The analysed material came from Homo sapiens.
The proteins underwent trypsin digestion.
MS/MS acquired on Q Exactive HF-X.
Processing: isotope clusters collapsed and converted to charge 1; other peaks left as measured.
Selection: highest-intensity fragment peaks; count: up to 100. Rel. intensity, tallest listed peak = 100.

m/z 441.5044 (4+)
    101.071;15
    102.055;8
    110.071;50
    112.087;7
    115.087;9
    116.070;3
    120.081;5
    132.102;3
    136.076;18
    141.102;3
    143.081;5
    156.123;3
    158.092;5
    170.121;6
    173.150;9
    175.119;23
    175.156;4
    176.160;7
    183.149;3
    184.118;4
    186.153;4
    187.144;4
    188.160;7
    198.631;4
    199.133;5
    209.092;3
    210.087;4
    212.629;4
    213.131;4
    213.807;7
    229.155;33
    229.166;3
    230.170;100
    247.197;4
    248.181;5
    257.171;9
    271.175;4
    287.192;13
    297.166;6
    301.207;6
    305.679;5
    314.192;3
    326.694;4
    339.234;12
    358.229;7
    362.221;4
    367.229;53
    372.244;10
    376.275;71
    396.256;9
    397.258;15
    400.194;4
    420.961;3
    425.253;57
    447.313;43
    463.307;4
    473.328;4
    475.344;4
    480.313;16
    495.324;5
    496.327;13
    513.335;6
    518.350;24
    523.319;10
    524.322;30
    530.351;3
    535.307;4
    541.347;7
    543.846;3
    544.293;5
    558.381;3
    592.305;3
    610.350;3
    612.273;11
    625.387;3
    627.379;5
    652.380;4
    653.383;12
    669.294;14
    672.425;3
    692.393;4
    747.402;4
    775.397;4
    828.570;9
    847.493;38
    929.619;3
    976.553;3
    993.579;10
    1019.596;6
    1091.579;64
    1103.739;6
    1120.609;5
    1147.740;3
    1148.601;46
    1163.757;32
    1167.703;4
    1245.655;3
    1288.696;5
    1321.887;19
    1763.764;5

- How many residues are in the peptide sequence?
  It contains 12 residues.

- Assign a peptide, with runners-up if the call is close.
  (+229.16)-HLPDRQDGPAAK(+229.16), 0.99

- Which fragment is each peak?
  101.071 (immonium Q); 110.071 (immonium H); 112.087 (immonium R-NH3); 184.118 (b_1^2); 230.170 (intact tag); 339.234 (a_1); 367.229 (b_1); 376.275 (y_1); 400.194 (internal-DRQ); 447.313 (y_2); 480.313 (b_2); 518.350 (y_3); 612.273 (internal-PDRQD); 669.294 (internal-PDRQDG); 672.425 (y_5); 692.393 (b_4); 976.553 (b_6); 1091.579 (b_7); 1120.609 (a_8); 1148.601 (b_8); 1245.655 (b_9)

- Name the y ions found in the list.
  y1, y2, y3 and y5.